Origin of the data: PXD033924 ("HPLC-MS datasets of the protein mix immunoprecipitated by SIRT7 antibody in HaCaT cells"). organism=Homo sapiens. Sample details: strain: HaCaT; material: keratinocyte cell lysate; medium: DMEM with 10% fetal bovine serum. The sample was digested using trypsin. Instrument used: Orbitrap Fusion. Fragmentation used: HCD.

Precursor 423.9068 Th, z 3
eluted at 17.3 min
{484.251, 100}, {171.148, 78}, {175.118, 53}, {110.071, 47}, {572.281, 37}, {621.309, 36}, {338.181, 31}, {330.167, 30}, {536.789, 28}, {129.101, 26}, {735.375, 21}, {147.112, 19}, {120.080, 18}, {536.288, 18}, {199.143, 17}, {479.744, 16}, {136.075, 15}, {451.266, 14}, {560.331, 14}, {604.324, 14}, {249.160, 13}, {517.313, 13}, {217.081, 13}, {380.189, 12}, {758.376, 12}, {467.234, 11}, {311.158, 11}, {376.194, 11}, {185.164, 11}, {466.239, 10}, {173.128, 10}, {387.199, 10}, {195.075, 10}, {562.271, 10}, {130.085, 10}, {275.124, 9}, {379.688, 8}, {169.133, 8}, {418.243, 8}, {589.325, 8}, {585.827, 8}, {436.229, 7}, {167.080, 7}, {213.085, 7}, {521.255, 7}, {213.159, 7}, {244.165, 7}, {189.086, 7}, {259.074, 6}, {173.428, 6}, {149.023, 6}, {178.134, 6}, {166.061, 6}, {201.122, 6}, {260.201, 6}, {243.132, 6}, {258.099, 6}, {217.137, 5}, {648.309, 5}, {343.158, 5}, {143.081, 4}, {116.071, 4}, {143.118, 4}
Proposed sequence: VVLSLHHPPDR - 99%
Formula: C57H92N18O15
Calculated monoisotopic mass: 1268.6990 Da
Share of listed intensity explained: 54%
Bond coverage: 9 of 10
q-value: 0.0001
Protein match: Nuclear pore complex protein Nup98-Nup96 (NUP98, P52948)
Observed mass: 1268.699 Da
Interpreted peaks:
175.118	y1
387.199	y3
484.251	y4
621.309	y5
311.158	y5(2+)
758.376	y6
379.688	y6(2+)
436.229	y7(2+)
479.744	y8(2+)
536.288	y9(2+)
585.827	y10(2+)
199.143	b2
466.239	y4-H2O
171.148	a2
173.128	internal LS-CO
185.164	internal VL-CO
201.122	internal LS
213.085	internal PD
213.159	internal VL
275.124	internal HH
338.181	internal SLH
451.266	internal LSLH
110.071	imm H